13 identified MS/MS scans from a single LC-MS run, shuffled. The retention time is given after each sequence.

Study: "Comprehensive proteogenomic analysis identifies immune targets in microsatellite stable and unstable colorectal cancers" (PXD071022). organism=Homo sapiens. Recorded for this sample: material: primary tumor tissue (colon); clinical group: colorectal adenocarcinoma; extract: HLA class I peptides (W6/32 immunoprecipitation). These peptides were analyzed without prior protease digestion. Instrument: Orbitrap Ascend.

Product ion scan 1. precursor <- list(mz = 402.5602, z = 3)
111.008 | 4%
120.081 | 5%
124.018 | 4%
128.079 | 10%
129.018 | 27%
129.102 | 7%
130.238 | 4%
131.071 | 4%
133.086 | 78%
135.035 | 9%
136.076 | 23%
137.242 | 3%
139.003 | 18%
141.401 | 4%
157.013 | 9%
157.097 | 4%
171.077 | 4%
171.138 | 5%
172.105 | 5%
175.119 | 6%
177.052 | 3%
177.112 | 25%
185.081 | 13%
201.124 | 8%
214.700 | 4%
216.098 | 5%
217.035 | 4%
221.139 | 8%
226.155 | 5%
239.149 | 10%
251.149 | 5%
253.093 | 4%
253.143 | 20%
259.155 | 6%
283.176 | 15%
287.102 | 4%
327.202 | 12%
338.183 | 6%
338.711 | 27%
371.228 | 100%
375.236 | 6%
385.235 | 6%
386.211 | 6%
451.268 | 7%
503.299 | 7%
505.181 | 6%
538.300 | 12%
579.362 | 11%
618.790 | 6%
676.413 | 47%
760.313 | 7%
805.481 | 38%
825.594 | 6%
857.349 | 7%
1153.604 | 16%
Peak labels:
175.119  y1+ +R
338.183  y2+ +Y
451.268  y3+ +L
579.362  y4+ +K
676.413  y5+ +P
338.711  y5++
216.098  b2+ +NT
136.076  immonium Y
Matches:
#1 NTNTVPKLYR, 0.99
tR = 41.1 min

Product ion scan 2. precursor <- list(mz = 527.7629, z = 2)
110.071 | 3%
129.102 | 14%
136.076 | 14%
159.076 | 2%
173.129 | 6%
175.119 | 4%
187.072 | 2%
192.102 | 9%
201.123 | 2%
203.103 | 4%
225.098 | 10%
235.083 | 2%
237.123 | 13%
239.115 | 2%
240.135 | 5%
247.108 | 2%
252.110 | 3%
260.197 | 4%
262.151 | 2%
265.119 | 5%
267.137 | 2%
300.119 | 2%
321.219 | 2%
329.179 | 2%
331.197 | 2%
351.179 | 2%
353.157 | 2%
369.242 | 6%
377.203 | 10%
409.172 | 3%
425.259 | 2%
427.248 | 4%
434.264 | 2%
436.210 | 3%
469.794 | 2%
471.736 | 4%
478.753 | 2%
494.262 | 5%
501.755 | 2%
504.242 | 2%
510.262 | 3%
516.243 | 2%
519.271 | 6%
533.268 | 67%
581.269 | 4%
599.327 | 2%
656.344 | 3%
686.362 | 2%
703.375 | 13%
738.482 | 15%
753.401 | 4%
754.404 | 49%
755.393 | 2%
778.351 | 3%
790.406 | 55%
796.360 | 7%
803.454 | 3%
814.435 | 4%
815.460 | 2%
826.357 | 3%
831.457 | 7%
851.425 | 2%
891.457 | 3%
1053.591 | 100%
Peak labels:
175.119  y1+ +R
262.151  y2+ +S
533.268  y5+ +PSS
267.137  y5++
703.375  y7+ +GI
790.406  y8+ +S
891.457  y9+ +T
265.119  b2+ +YT
409.172  b4+ +SG
516.243  y5-NH3+
247.108  b2-H2O+
504.242  b5-H2O+
237.123  a2+
136.076  immonium Y
Matches:
#1 YTSGIPSSSR, 0.99
Likely interfering peptide: SHQDLSQKI, charge 2, m/z 528.28; its peaks: b2+ 225.098, y2+ 260.197, b3+ 353.157, b5+ 581.269, b7+ 796.360, y7+ 831.457
tR = 29.6 min

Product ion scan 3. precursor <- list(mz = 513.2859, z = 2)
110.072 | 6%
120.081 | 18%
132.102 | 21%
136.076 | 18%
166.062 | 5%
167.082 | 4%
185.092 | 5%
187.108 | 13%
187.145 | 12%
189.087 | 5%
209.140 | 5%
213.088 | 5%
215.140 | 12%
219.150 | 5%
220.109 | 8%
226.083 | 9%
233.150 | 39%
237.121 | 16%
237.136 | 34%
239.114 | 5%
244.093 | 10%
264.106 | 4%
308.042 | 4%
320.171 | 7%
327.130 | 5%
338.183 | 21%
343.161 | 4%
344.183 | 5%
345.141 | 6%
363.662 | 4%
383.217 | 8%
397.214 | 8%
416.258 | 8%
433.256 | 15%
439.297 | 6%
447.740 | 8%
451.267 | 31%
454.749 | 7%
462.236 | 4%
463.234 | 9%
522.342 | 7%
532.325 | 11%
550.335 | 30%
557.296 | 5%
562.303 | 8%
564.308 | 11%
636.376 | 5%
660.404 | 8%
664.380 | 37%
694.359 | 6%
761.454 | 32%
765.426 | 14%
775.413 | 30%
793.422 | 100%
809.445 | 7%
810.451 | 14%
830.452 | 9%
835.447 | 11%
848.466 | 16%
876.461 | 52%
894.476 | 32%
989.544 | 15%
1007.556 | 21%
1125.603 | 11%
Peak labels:
132.102  y1+ +L
233.150  y2+ +T
237.136  b2+ +VH
338.183  b3+ +T
451.267  b4+ +I
550.335  b5+ +V
664.380  b6+ +N
793.422  b7+ +E
397.214  b7++
894.476  b8+ +T
447.740  b8++
215.140  y2-H2O+
344.183  y3-H2O+
557.296  y5-H2O+
454.749  y8-H2O++
320.171  b3-H2O+
433.256  b4-H2O+
532.325  b5-H2O+
775.413  b7-H2O+
876.461  b8-H2O+
209.140  a2+
522.342  a5+
765.426  a7+
226.083  internal NE-H2O
239.114  internal HT
244.093  internal NE
327.130  internal NET-H2O
343.161  internal VNE
345.141  internal NET
110.072  immonium H
Matches:
#1 VHTIVNETL, 0.99
tR = 60.1 min

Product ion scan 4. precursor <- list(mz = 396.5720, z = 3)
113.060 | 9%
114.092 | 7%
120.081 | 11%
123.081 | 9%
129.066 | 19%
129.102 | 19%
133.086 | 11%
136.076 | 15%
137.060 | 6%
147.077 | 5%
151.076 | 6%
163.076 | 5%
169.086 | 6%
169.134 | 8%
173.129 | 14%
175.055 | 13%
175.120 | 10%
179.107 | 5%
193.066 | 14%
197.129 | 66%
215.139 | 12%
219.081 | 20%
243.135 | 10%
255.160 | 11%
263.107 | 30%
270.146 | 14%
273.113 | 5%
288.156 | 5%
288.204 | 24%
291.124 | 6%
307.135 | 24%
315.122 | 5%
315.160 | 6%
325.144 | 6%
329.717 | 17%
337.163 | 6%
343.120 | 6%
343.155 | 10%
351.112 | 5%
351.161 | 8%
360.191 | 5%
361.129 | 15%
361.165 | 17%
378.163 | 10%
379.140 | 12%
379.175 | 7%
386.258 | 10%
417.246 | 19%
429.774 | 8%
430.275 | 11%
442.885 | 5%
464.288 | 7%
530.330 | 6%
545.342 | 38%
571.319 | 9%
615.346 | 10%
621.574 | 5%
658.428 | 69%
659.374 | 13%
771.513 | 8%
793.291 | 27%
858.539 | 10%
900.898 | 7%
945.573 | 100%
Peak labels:
175.120  y1+ +R
288.204  y2+ +L
417.246  y3+ +E
545.342  y4+ +K
658.428  y5+ +L
329.717  y5++
771.513  y6+ +I
386.258  y6++
858.539  y7+ +S
429.774  y7++
945.573  y8+ +S
243.135  b2+ +EI
464.288  y8-H2O++
215.139  a2+
270.146  internal ISS-H2O
288.156  internal ISS
Matches:
#1 EISSILKELR, 0.99
tR = 83.9 min

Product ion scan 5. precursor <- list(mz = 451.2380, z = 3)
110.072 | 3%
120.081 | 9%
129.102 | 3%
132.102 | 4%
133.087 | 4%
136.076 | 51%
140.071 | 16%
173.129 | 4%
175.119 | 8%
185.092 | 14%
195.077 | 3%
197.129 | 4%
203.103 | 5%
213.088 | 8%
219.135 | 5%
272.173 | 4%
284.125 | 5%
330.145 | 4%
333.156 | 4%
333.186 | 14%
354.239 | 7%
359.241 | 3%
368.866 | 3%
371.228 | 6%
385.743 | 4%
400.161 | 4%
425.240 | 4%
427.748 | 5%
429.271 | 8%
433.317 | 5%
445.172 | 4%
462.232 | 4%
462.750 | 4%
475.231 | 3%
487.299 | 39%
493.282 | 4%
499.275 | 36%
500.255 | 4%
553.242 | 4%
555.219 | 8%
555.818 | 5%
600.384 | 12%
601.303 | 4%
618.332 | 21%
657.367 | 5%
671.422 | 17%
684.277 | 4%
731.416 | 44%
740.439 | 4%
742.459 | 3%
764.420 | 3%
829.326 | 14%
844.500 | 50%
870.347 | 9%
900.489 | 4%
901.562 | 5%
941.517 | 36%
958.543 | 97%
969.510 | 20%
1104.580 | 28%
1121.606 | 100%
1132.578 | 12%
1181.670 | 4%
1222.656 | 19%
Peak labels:
175.119  y1+ +R
333.186  y3+ +GT
462.232  y4+ +E
618.332  y5+ +R
731.416  y6+ +L
844.500  y7+ +L
958.543  y8+ +N
1121.606  y9+ +Y
1222.656  y10+ +T
601.303  y5-NH3+
941.517  y8-NH3+
1104.580  y9-NH3+
213.088  b2-H2O+
203.103  a2+
136.076  immonium Y
Matches:
#1 ETYNLLREGTR, 0.99
Likely interfering peptide: ETALGALAR, charge 2, m/z 451.26; its peaks: y3+ 359.241, y5+ 487.299, y6+ 600.384, y7+ 671.422
tR = 53.3 min

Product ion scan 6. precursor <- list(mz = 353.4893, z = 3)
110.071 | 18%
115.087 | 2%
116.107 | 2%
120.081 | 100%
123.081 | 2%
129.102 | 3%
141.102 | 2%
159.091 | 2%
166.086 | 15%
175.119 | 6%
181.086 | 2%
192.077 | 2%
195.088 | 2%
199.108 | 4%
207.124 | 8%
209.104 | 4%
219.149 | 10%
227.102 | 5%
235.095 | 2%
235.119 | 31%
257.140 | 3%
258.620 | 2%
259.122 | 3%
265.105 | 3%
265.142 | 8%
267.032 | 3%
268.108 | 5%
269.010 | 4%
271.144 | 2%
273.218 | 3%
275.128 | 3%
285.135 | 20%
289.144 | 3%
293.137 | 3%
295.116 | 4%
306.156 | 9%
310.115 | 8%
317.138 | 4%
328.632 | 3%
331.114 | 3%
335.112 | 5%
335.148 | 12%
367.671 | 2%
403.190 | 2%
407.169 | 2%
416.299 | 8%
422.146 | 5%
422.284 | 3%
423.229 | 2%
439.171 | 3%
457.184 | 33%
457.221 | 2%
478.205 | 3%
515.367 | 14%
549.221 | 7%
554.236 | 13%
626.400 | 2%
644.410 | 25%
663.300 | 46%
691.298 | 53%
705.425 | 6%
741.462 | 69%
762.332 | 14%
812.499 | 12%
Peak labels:
166.086  y1+ +F
285.135  b2+ +FH
457.184  b4+ +GD
554.236  b5+ +P
691.298  b6+ +H
762.332  b7+ +A
439.171  b4-H2O+
257.140  a2+
663.300  a6+
195.088  internal HG
207.124  internal PH-CO
209.104  internal HA
235.119  internal PH
306.156  internal PHA
310.115  internal HGD
407.169  internal HGDP
110.071  immonium H
120.081  immonium F
Matches:
#1 FHGDPHAMF, 0.99
Likely interfering peptide: FVAPEVLKR, charge 3, m/z 353.55; its peaks: y1+ 175.119, y3+ 416.299, y4+ 515.367, y5+ 644.410, y6+ 741.462, y7+ 812.499
tR = 56.3 min

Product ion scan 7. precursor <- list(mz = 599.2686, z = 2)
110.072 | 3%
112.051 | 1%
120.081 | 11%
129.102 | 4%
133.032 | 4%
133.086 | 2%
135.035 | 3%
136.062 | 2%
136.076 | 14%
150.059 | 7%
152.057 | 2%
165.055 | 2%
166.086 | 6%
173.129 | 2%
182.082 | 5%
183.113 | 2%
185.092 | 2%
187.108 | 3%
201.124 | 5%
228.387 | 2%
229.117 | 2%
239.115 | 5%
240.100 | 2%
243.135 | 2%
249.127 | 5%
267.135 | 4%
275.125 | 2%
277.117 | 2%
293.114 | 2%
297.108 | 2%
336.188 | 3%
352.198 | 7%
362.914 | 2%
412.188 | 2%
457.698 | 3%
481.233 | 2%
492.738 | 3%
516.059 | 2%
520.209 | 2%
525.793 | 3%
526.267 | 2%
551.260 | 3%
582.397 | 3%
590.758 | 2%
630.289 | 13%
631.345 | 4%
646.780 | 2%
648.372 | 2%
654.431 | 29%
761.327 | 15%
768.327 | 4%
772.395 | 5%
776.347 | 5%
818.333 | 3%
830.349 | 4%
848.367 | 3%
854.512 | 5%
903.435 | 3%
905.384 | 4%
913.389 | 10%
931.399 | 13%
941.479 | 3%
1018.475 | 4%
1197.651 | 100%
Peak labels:
150.059  y1+ +M
249.127  y2+ +V
239.115  b2+ +TH
352.198  b3+ +I
630.289  b5+ +YD
761.327  b6+ +M
848.367  b7+ +S
830.349  b7-H2O+
931.399  b8-H2O+
590.758  parent-NH3++
110.072  immonium H
136.076  immonium Y
Matches:
#1 THIYDMSTVM, 0.99
tR = 75.9 min

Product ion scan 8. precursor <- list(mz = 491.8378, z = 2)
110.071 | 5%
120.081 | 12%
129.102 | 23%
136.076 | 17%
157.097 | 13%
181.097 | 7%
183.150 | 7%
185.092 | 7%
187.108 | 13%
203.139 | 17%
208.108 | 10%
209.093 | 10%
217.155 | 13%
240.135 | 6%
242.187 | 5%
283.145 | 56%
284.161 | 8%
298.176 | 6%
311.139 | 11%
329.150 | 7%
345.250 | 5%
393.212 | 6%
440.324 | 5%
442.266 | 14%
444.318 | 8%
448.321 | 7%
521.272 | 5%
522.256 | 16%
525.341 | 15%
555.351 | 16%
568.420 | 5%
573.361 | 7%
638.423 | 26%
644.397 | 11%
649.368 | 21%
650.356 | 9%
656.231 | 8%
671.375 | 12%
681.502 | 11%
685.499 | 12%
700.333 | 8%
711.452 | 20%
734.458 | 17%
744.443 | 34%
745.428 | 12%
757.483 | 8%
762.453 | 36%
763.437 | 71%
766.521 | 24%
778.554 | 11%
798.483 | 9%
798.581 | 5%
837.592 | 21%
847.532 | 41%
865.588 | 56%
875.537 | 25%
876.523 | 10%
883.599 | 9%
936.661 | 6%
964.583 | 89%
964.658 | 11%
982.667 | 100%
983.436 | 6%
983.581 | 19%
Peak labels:
217.155  y2+ +VV
345.250  y3+ +K
685.499  y6+ +KVI
798.581  y7+ +I
448.321  y8++ +P
185.092  b2+ +SP
298.176  b3+ +I
525.341  b5+ +KV
638.423  b6+ +I
766.521  b7+ +K
865.588  b8+ +V
440.324  y4-H2O+
157.097  a2+
837.592  a8+
982.667  parent+
Matches:
#1 SPIKVIKVV, 0.99
tR = 58.2 min

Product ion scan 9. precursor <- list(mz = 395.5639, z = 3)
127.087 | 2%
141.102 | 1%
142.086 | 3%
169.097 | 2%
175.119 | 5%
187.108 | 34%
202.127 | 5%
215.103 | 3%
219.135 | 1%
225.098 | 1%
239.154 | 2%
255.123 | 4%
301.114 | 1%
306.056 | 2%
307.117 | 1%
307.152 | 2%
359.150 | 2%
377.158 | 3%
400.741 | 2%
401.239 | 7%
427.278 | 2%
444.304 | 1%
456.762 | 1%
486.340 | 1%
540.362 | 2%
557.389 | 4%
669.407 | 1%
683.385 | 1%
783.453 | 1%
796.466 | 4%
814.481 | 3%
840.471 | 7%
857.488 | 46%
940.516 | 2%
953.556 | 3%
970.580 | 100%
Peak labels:
175.119  y1+ +R
444.304  y3+ +LR
557.389  y4+ +I
400.741  y6++ +NE
857.488  y7+ +G
970.580  y8+ +I
215.103  b2+ +DV
427.278  y3-NH3+
540.362  y4-NH3+
669.407  y5-NH3+
783.453  y6-NH3+
840.471  y7-NH3+
953.556  y8-NH3+
187.108  a2+
301.114  internal GNE
Matches:
#1 DVIGNEILRR, 0.99
tR = 63.2 min

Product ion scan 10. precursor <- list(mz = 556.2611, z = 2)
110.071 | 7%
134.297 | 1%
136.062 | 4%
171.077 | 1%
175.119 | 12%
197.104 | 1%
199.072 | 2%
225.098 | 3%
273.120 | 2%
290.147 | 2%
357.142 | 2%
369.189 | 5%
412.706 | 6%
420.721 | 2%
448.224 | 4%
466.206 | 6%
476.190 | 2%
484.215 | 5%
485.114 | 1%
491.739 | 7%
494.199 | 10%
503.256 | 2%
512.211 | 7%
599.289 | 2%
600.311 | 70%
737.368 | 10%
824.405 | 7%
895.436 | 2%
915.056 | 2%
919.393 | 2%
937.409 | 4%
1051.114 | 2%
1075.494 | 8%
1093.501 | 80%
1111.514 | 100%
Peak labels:
175.119  y1+ +R
290.147  y2+ +D
503.256  y4+ +NV
600.311  y5+ +P
737.368  y6+ +H
369.189  y6++
824.405  y7+ +S
412.706  y7++
895.436  y8+ +A
448.224  y8++
491.739  y9++ +S
512.211  b5+
937.409  b9+
273.120  y2-NH3+
199.072  b2-H2O+
357.142  b4-H2O+
494.199  b5-H2O+
919.393  b9-H2O+
484.215  a5+
1111.514  parent+
197.104  internal SH-CO
225.098  internal SH
110.071  immonium H
Matches:
#1 ESASHPNVDR, 0.99
tR = 12.5 min

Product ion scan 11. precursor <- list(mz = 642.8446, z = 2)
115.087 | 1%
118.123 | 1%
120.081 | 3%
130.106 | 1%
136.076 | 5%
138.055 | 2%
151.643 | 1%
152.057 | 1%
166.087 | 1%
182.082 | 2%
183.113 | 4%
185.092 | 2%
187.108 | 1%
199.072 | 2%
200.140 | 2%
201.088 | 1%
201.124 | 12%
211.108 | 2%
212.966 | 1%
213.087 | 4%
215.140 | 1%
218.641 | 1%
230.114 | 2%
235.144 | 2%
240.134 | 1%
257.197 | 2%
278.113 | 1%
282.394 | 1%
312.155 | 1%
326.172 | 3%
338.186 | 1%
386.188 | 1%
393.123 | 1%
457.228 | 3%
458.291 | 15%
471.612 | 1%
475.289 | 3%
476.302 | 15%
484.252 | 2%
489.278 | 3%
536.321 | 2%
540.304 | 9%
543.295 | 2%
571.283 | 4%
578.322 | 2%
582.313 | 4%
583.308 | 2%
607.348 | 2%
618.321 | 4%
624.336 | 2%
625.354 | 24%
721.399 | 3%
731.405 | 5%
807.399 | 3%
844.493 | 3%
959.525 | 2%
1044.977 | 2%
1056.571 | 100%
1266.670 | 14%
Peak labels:
489.278  y4+
618.321  y5+ +E
731.405  y6+ +L
844.493  y7+ +L
959.525  y8+ +D
1056.571  y9+ +P
578.322  y10++ +V
326.172  b3+ +EVP
211.108  b2-H2O+
201.124  a2+
185.092  internal PD-CO
213.087  internal PD
312.155  internal VPD
Matches:
#1 EVPDLLEKGER, 0.99
tR = 56.2 min

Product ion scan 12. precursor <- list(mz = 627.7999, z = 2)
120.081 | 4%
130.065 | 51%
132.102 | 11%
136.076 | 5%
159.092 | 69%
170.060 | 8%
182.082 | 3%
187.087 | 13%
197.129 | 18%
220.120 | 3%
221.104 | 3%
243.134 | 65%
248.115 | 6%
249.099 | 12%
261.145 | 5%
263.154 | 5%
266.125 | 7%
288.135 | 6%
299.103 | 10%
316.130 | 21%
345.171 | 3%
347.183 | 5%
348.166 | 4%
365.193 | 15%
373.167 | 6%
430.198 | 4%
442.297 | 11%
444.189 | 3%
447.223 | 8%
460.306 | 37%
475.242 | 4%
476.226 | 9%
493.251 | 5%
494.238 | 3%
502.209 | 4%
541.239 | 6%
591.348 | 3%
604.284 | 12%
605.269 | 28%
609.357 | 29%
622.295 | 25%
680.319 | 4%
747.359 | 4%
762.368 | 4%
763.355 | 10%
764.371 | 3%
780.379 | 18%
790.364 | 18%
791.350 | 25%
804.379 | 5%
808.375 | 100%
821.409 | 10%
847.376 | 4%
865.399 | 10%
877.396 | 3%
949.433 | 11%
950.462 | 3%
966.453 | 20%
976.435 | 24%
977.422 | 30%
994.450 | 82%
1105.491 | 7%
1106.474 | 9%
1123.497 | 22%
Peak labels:
132.102  y1+ +L
261.145  y2+ +E
447.223  y3+ +W
266.125  b2+ +QH
365.193  b3+ +V
493.251  b4+ +Q
622.295  b5+ +E
808.375  b6+ +W
994.450  b7+ +W
1123.497  b8+ +E
243.134  y2-H2O+
248.115  b2-H2O+
249.099  b2-NH3+
347.183  b3-H2O+
348.166  b3-NH3+
475.242  b4-H2O+
476.226  b4-NH3+
604.284  b5-H2O+
605.269  b5-NH3+
790.364  b6-H2O+
791.350  b6-NH3+
976.435  b7-H2O+
977.422  b7-NH3+
1105.491  b8-H2O+
1106.474  b8-NH3+
780.379  a6+
966.453  a7+
288.135  internal EW-CO
316.130  internal EW
345.171  internal WW-CO
373.167  internal WW
444.189  internal QEW
494.238  internal HVQE
502.209  internal EWW
159.092  immonium W
Matches:
#1 QHVQEWWEL, 0.99
tR = 106.3 min

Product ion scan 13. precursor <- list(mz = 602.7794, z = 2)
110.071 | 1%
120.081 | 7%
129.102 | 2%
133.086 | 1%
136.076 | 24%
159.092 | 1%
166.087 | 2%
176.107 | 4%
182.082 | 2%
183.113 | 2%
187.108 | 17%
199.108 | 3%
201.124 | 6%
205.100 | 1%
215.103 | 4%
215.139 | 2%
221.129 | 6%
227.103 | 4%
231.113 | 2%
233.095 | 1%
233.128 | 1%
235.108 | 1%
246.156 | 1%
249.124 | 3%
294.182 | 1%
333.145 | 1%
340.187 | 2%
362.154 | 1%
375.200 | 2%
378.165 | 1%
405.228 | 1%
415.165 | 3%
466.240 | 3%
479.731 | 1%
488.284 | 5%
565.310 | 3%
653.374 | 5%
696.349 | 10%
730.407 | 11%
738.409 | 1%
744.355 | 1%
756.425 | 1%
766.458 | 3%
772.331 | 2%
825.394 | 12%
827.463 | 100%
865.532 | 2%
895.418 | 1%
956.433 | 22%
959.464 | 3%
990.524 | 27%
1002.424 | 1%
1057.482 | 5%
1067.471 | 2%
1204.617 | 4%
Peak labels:
182.082  y1+ +Y
466.240  y3+ +RQ
565.310  y4+ +V
696.349  y5+ +M
825.394  y6+ +E
956.433  y7+ +M
1057.482  y8+ +T
249.124  b2+ +FT
895.418  b7+
231.113  b2-H2O+
362.154  b3-H2O+
221.129  a2+
120.081  immonium F
136.076  immonium Y
Matches:
#1 FTMEMVRQY, 0.99
Likely interfering peptide: DVYPEIIERA, charge 2, m/z 602.81; its peaks: b2+ 215.103, y2+ 246.156, y3+ 375.200, b3+ 378.165, y4+ 488.284, y6+ 730.407, y7+ 827.463, y8+ 990.524
tR = 78.6 min